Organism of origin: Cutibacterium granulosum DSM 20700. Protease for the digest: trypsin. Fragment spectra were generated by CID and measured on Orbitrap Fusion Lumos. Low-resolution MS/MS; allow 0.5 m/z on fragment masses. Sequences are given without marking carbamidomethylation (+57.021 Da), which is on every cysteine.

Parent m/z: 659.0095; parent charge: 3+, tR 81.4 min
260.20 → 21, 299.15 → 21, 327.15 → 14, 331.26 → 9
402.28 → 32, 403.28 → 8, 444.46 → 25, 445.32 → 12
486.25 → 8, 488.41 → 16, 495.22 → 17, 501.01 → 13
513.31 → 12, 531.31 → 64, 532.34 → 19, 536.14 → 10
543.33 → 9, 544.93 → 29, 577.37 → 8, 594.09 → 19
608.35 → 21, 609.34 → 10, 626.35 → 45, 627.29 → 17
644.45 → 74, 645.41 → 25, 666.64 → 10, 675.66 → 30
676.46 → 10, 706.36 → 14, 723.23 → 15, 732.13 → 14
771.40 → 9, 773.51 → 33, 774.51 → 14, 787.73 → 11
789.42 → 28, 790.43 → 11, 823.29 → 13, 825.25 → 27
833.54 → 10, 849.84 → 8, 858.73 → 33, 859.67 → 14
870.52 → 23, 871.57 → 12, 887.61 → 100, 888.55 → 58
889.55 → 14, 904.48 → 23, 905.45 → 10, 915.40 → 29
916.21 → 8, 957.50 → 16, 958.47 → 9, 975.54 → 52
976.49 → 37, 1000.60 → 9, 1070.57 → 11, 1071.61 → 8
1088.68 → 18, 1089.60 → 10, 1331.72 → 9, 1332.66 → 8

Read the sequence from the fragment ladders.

Neutral mass 1974.007 Da (precursor m/z 659.0095, 3+).

Reading the y ions from the C-terminus, with water plus a proton (19.018) as the start:
y2 260.20: +241.18 = maybe K/Q + L/I; order not shown
y3 331.26: +71.06 = A
y4 402.28: +71.02 = A
y5 531.31: +129.03 = E
y6 644.45: +113.14 = L/I
y7 773.51: +129.06 = E
y8 887.61: +114.10 = N
y9 1000.60: +112.99 = L/I
Interval from the last y ion to the full peptide (MH+): 974.41 = a stretch that the mass alone does not identify

In the b series, reading runs from the N-terminus and begins at a proton (1.007):
b2 327.15: +326.14 = possibly Y + Y
b 513.31: +186.16 = maybe W, or A + D, or E + G, or S + V; order not shown
b 626.35: +113.04 = L/I
b 789.42: +163.07 = Y
b 904.48: +115.06 = D
b 975.54: +71.06 = A
b 1088.68: +113.14 = L/I

Combined: (326.14 Da)(186.16 Da)LYDALNELEAA(241.18 Da). These steps give only the mass of each gap. Any L could be I.

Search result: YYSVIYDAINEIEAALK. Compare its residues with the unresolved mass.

The gap of 326.14 is YY, calculated 326.127.
The gap of 186.16 is SV, calculated 186.100.
The gap of 241.18 is LK, calculated 241.179.
The whole peptide comes to 1973.999 Da, against 1974.007 measured.

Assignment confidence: very high
Peak annotations: 260.20 y2, 299.15 a2, 327.15 b2, 331.26 y3, 402.28 y4, 403.28 y4 13C, 444.46 y8(2+), 488.41 b8(2+), 495.22 b4-H2O, 501.01 y9(2+), 513.31 b4, 531.31 y5, 532.34 y5 13C, 544.93 b9(2+), 594.09 y11(2+), 608.35 b5-H2O, 609.34 b5-H2O 13C, 626.35 b5, 627.29 b5 13C, 644.45 y6, 645.41 y6 13C, 666.64 b11(2+) or y12-H2O(2+), 675.66 y12(2+), 732.13 y13(2+), 771.40 b6-H2O, 773.51 y7, 774.51 y7 13C, 787.73 b13(2+), 789.42 b6, 790.43 b6 13C, 823.29 b14(2+), 825.25 y15(2+), 858.73 b15(2+), 870.52 y8-NH3, 871.57 y8-NH3 13C, 887.61 y8, 888.55 y8 13C, 904.48 b7, 905.45 b7 13C, 957.50 b8-H2O, 958.47 b8-H2O 13C, 975.54 b8, 976.49 b8 13C, 1000.60 y9, 1070.57 b9-H2O, 1088.68 b9, 1089.60 b9 13C, 1331.72 b11 or y12-H2O